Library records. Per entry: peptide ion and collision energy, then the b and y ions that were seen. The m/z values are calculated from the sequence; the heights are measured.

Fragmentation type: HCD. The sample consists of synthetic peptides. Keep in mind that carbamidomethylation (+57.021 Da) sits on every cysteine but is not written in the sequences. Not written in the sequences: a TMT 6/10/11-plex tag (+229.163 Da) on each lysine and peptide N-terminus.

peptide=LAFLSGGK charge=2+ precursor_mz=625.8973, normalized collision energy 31
343.254 77 "b(1)",
376.276 11 "y(1)",
414.291 69 "b(2)",
433.297 12 "y(2)",
490.319 42 "y(3)",
561.360 66 "b(3)",
577.351 94 "y(4)",
674.444 53 "b(4)",
690.435 68 "y(5)",
761.476 24 "b(5)",
818.497 6 "b(6)",
837.503 67 "y(6)",
875.519 10 "b(7)",
908.540 100 "y(7)"

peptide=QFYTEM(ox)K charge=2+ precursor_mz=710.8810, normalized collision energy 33
358.229 100 "b(1)",
376.276 24 "y(1)",
505.297 42 "b(2)",
523.311 12 "y(2)",
652.354 6 "y(3)",
668.361 31 "b(3)",
753.401 12 "y(4)",
769.408 11 "b(4)",
898.451 18 "b(5)",
916.465 8 "y(5)",
1045.486 2 "b(6)",
1063.533 14 "y(6)"

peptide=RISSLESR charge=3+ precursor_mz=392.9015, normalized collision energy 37
175.119 64 "y(1)",
193.639 29 "b(1)^2+",
252.642 2 "y(4)^2+",
262.151 100 "y(2)",
293.697 5 "b(3)^2+",
337.213 28 "b(4)^2+",
386.271 7 "b(1)",
391.194 56 "y(3)",
393.755 16 "b(5)^2+",
458.277 31 "b(6)^2+",
501.793 13 "b(7)^2+",
504.278 31 "y(4)",
591.310 26 "y(5)",
673.419 9 "b(4)",
678.342 27 "y(6)",
786.503 4 "b(5)",
791.426 15 "y(7)"

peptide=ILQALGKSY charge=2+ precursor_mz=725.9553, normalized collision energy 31
343.254 62 "b(1)",
456.338 38 "b(2)",
584.397 50 "b(3)",
591.902 50 "b(7)^2+",
635.418 38 "b(8)^2+",
655.434 38 "b(4)",
683.393 50 "y(4)",
768.518 38 "b(5)",
796.477 50 "y(5)",
867.514 62 "y(6)",
995.572 50 "y(7)",
1108.656 100 "y(8)"

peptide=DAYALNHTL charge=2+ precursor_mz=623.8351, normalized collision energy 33
132.102 3 "y(1)",
233.150 22 "y(2)",
299.171 2 "y(5)^2+",
345.197 16 "b(1)",
370.208 33 "y(3)",
416.234 11 "b(2)",
484.251 8 "y(4)",
507.764 93 "b(7)^2+",
558.288 86 "b(8)^2+",
579.298 24 "b(3)",
597.336 4 "y(5)",
650.335 54 "b(4)",
668.373 2 "y(6)",
763.419 47 "b(5)",
877.462 100 "b(6)",
1014.521 3 "b(7)"

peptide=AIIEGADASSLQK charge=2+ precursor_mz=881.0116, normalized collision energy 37
301.207 100 "b(1)",
376.276 46 "y(1)",
414.291 98 "b(2)",
504.334 32 "y(2)",
527.375 44 "b(3)",
617.418 16 "y(3)",
656.418 37 "b(4)",
704.450 18 "y(4)",
713.440 18 "b(5)",
784.477 11 "b(6)",
791.482 17 "y(5)",
862.520 34 "y(6)",
899.504 42 "b(7)",
970.541 12 "b(8)",
977.547 11 "y(7)",
1048.584 6 "y(8)",
1057.573 10 "b(9)",
1105.605 23 "y(9)",
1144.605 7 "b(10)",
1234.648 17 "y(10)",
1257.689 5 "b(11)",
1347.732 13 "y(11)",
1385.747 5 "b(12)",
1460.816 6 "y(12)"